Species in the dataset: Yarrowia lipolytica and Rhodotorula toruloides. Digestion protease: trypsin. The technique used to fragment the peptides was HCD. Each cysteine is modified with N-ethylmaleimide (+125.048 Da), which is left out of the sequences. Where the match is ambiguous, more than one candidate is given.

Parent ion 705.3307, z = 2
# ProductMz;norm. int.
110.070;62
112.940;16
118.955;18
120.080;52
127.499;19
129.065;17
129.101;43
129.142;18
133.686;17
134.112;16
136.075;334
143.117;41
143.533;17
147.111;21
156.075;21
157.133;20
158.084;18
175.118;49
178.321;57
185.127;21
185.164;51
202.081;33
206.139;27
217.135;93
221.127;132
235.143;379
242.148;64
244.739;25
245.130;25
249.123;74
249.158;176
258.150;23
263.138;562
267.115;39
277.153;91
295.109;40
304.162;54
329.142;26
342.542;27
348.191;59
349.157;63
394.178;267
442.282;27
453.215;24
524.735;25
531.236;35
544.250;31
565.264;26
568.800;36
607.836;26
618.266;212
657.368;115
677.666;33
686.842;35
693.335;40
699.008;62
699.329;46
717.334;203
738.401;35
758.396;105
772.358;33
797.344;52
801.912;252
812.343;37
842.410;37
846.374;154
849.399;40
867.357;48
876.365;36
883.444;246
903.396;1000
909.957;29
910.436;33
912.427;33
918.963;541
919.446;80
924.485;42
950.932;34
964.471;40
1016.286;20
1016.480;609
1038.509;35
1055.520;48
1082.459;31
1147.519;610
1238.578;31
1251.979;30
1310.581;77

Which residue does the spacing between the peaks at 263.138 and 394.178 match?
The separation is 131.040, consistent with methionine (M) at residue mass 131.040.

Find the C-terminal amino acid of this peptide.
Arginine (R)

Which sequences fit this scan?
VYMLGEVSQCR (prob. 99%)

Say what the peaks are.
  903.396 y7
  1147.519 y9
  1016.480 y8
  263.138 b2
  235.143 a2
  136.075 Imm-Y
  394.178 b3
  618.266 y4
  717.334 y5
  846.374 y6
  1310.581 y10
  175.118 y1
  295.109 internal YM
  267.115 internal YM-CO
  531.236 y3
  565.264 y9-H2O(2+)
  245.130 b2-H2O

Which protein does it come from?
Xaa-Pro dipeptidase (Rt10032_c05g2527, A0A511KDQ5, Rhodotorula toruloides), residues 31 to 41; number of other genes with the same peptide: 2.

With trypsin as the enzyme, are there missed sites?
Missed cleavages: none.

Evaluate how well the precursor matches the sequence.
The calculated m/z comes out at 705.3312, for an error of -0.8 ppm.

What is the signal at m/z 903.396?
The peak at m/z 903.396 is y7: the last 7 residues (GEVSQCR), charge 1+.